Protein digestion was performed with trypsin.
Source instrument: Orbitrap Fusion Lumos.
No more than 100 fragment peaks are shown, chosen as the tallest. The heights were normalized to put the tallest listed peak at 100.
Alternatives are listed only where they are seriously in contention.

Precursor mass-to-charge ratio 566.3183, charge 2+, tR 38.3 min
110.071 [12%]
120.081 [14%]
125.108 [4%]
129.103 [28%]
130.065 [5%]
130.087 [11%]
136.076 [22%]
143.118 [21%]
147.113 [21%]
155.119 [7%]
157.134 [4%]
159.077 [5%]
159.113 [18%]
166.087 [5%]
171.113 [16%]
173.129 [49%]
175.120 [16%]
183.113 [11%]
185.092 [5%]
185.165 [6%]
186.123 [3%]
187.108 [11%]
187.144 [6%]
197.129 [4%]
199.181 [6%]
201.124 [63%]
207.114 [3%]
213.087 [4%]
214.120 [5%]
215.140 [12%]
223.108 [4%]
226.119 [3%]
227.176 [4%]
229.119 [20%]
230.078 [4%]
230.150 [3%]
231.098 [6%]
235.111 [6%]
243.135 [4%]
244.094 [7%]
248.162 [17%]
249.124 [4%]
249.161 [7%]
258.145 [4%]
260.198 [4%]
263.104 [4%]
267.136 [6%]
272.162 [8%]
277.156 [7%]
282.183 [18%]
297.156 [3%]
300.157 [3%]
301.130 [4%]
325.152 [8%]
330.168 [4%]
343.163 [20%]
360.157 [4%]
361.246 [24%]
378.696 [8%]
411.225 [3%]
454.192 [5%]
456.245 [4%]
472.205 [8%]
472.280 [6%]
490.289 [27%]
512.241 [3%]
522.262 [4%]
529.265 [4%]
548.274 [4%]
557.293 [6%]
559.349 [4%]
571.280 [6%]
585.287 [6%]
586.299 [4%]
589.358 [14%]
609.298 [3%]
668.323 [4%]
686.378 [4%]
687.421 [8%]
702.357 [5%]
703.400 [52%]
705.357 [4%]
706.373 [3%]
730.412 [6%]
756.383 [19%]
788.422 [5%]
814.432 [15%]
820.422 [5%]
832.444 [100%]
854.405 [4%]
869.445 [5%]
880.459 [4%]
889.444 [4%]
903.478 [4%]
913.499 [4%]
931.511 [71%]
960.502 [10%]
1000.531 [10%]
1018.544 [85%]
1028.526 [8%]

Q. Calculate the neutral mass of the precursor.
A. The calculation (m/z − 1.00728) × 2 returns 1130.622 Da.

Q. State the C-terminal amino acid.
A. K (lysine).

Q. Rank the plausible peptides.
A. LSVENVELTK
Confidence: firm, 99%

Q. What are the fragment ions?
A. 129.103 is y1-H2O, 130.087 is y1-NH3, 147.113 is y1, 159.113 is internal SV-CO, 173.129 is a2, 183.113 is b2-H2O, 186.123 is internal NV-CO, 187.108 is internal SV, 187.144 is internal LT-CO, 197.129 is internal LT-H2O, 201.124 is b2, 214.120 is internal NV, 215.140 is internal LT, 229.119 is internal VE, 230.150 is y2-H2O, 243.135 is internal EL, 244.094 is internal EN, 248.162 is y2, 282.183 is b3-H2O, 325.152 is internal VEN-H2O, 343.163 is internal VEN, 361.246 is y3, 411.225 is b4-H2O, 456.245 is internal NVEL, 472.205 is internal ENVE, 472.280 is y4-H2O, 490.289 is y4, 589.358 is y5, 686.378 is y6-NH3, 703.400 is y6, 814.432 is y7-H2O, 832.444 is y7, 913.499 is y8-H2O, 931.511 is y8, 1000.531 is y9-H2O, 1018.544 is y9

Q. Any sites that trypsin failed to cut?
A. Count: 0.

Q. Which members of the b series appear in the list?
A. b2.

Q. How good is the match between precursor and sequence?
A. The error is +3.3 ppm, given a calculated m/z of 566.3164.

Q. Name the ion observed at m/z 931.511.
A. m/z 931.511 is assigned as y8, that is, the last 8 residues (VENVELTK), charge 1+.